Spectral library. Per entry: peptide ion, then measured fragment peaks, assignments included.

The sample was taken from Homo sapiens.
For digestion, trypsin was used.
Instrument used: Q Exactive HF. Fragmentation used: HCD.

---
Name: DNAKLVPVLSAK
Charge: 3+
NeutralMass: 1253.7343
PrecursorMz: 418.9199
mz_array: [120.081, 129.097, 129.102, 130.050, 130.065, 130.087, 132.102, 133.061, 136.076, 138.092, 147.113, 149.024, 159.092, 160.043, 166.086, 169.134, 173.129, 175.119, 176.071, 176.092, 183.113, 185.056, 197.129, 200.139, 201.124, 207.225, 207.238, 208.108, 217.064, 218.151, 230.078, 263.146, 272.136, 276.168, 279.180, 280.129, 288.203, 301.115, 303.051, 305.182, 318.141, 365.217, 369.990, 376.146, 384.297, 387.270, 391.205, 406.676, 406.790, 408.224, 412.183, 424.231, 429.209, 476.288, 517.336, 524.283, 525.274, 533.321, 542.292, 606.347, 608.341, 614.388, 641.360, 1187.230]
intensity_array: [52.7, 7.2, 100.0, 5.1, 4.2, 9.2, 5.3, 5.7, 9.0, 5.3, 16.6, 46.1, 8.9, 13.5, 7.0, 30.9, 14.1, 14.5, 4.4, 6.6, 45.1, 15.8, 12.2, 8.8, 26.1, 41.8, 8.0, 5.1, 4.5, 12.3, 14.9, 12.9, 4.5, 7.4, 4.3, 7.3, 12.2, 12.9, 11.5, 24.0, 4.8, 5.9, 4.2, 43.6, 4.7, 11.6, 5.1, 4.4, 4.5, 21.5, 5.5, 4.4, 7.7, 10.3, 10.1, 11.0, 6.6, 5.5, 24.3, 7.9, 8.0, 26.5, 12.9, 4.3]
annotation: [null, null, "y1-H2O+", null, null, "y1-NH3+", null, null, null, null, "y1+", null, null, null, null, null, null, null, null, null, null, null, null, "y2-H2O+", "y2-NH3+", null, null, null, null, "y2+", "b2+", null, null, null, null, null, null, "b3+", null, "y3+", null, null, null, null, null, null, null, null, null, null, "b4-NH3+", null, "b4+", null, "y5+", "b5-H2O+", null, null, "b5+", null, null, "y6+", "b6+", null]
Probability correct: 0.99

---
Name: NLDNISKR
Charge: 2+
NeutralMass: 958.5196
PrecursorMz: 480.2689
mz_array: [120.081, 129.102, 129.107, 130.050, 130.086, 136.076, 143.118, 147.113, 148.061, 155.118, 156.077, 157.109, 158.092, 171.112, 173.129, 175.119, 183.113, 185.092, 186.124, 187.144, 189.087, 199.108, 200.139, 201.124, 206.803, 206.815, 206.830, 206.841, 206.850, 206.859, 211.107, 223.156, 226.155, 227.103, 228.134, 247.680, 263.145, 268.142, 274.187, 284.123, 295.029, 295.156, 303.051, 309.108, 334.038, 343.161, 390.246, 405.528, 503.330, 515.283, 613.403, 617.372, 630.321, 642.061, 685.388, 697.366, 715.374, 726.367, 728.431, 732.398, 754.362, 845.476, 855.467]
intensity_array: [6.0, 67.8, 6.7, 6.8, 4.7, 18.0, 4.9, 6.5, 5.3, 9.0, 8.1, 4.4, 7.0, 6.0, 25.0, 45.4, 17.9, 4.3, 12.4, 4.0, 4.2, 5.9, 68.0, 8.4, 4.7, 30.2, 30.6, 22.8, 18.2, 10.1, 5.5, 4.7, 5.6, 8.5, 14.6, 4.2, 7.2, 4.2, 100.0, 4.8, 4.5, 4.3, 17.5, 5.5, 4.1, 4.6, 11.3, 7.2, 9.0, 5.0, 12.5, 26.8, 4.5, 4.5, 66.5, 4.8, 5.5, 7.0, 7.3, 55.0, 6.4, 5.9, 10.3]
annotation: [null, null, null, null, null, null, null, null, null, null, null, "y1-H2O+", "y1-NH3+", null, null, "y1+", null, null, null, null, null, null, "a2+", null, null, null, null, null, null, null, "b2-NH3+", null, null, null, "b2+", null, null, null, null, null, null, null, null, null, null, "b3+", "y3+", null, "y4+", null, null, "y5+", null, null, null, null, "y6-NH3+", null, null, "y6+", null, "y7+", null]
Probability correct: 0.99

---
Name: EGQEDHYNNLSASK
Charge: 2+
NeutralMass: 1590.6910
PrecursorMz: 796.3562
mz_array: [127.154, 129.103, 130.087, 131.082, 138.055, 147.113, 169.061, 169.098, 183.999, 186.077, 186.088, 188.734, 204.087, 206.369, 206.378, 216.135, 216.549, 218.637, 234.145, 241.081, 297.120, 303.047, 305.182, 315.130, 357.179, 373.136, 392.214, 402.109, 407.959, 438.833, 471.695, 503.604, 537.503, 587.219, 619.344, 640.301, 678.248, 696.257, 733.383, 787.348, 831.326, 839.982, 841.317, 859.321, 896.447, 1033.508, 1069.397, 1087.406, 1148.532, 1182.477, 1200.480, 1251.517, 1278.584, 1340.557]
intensity_array: [5.7, 46.3, 19.9, 5.7, 6.6, 37.7, 8.0, 6.4, 6.4, 5.2, 15.5, 6.2, 7.9, 8.4, 100.0, 19.3, 6.2, 5.7, 66.4, 6.4, 29.9, 25.7, 26.2, 12.6, 6.7, 7.3, 43.2, 6.2, 6.3, 6.1, 6.4, 6.7, 5.9, 6.0, 7.9, 5.9, 13.6, 11.0, 20.2, 18.5, 8.3, 5.5, 7.3, 7.5, 16.1, 23.3, 15.4, 12.8, 10.9, 8.5, 9.1, 7.0, 6.6, 8.2]
annotation: [null, "y1-H2O+", "y1-NH3+", null, null, "y1+", "b2-H2O+", null, null, null, "int(GQ)", null, null, null, null, "y2-H2O+", null, null, "y2+", null, "b3-H2O+", null, "y3+", "b3+", null, "int(QED)", "y4+", null, null, null, null, null, null, null, "y6+", null, "b6-H2O+", "b6+", "y7+", "parent-H2O++", "a7+", null, "b7-H2O+", "b7+", "y8+", "y9+", "b9-H2O+", "b9+", "y10+", "b10-H2O+", "b10+", null, null, "b12-H2O+"]
Probability correct: 0.99

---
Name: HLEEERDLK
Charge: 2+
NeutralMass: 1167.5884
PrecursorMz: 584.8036
mz_array: [125.262, 129.066, 129.097, 129.102, 130.049, 130.087, 138.066, 139.086, 139.952, 147.113, 148.061, 169.097, 173.129, 173.577, 175.072, 175.119, 178.134, 185.951, 186.123, 193.082, 195.076, 201.123, 213.087, 217.082, 218.462, 223.156, 231.098, 241.082, 251.150, 260.197, 288.204, 303.040, 303.060, 312.003, 362.182, 407.970, 456.240, 493.288, 607.676, 609.148, 615.034, 659.262, 660.371, 710.675, 757.425, 772.346, 789.411, 845.417, 863.438, 893.008, 900.438, 903.441, 909.408, 918.453, 927.537, 976.525, 1031.535, 1178.971]
intensity_array: [6.0, 8.5, 12.0, 100.0, 6.1, 11.0, 16.0, 6.4, 6.2, 11.2, 13.3, 9.9, 7.5, 5.8, 7.8, 11.7, 22.7, 6.2, 8.7, 16.8, 8.6, 9.6, 9.0, 7.9, 5.7, 55.4, 17.5, 6.7, 46.9, 12.5, 16.4, 19.7, 11.6, 6.3, 9.9, 7.4, 10.1, 13.7, 6.8, 6.9, 6.4, 7.8, 8.6, 13.6, 7.6, 8.4, 10.1, 8.6, 17.0, 7.4, 16.4, 9.8, 10.3, 52.0, 13.8, 8.5, 36.8, 6.9]
annotation: [null, null, null, "y1-H2O+", null, "y1-NH3+", null, null, null, "y1+", null, null, null, null, null, null, null, null, null, null, null, null, null, null, null, "a2+", null, null, "b2+", "y2+", null, null, null, null, "b3-H2O+", null, null, null, null, null, null, null, "y5+", null, null, null, "y6+", null, null, null, "y7-H2O+", null, "b7+", "y7+", null, null, "y8+", null]
Probability correct: 0.99